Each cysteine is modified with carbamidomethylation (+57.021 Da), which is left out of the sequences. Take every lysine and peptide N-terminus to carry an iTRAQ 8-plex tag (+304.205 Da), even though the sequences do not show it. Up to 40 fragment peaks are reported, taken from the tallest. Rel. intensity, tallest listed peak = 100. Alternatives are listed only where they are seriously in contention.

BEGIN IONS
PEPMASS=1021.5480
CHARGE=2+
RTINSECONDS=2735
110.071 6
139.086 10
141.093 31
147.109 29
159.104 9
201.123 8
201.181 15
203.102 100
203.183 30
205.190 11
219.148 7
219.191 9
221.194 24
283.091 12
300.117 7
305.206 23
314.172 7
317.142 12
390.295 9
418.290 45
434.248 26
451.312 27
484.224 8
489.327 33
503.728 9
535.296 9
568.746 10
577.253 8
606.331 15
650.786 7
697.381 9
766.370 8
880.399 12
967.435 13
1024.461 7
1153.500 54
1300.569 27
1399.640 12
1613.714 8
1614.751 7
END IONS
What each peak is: 390.30 [a1], 418.29 [b1], 451.31 [y1], 489.33 [b2], 697.38 [y3]
Peptide: IAPATCQWIMDK (unlikely, 25%) or none of these (likely, 75%)
Precursor neutral mass: 2041.081 Da

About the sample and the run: The sample was obtained from Penaeus vannamei. Recorded for this sample: material: hepatopancreas; treatment: white spot syndrome virus infection; time: 12 h post infection. Cleavage enzyme: trypsin. Acquisition was done on Q Exactive HF.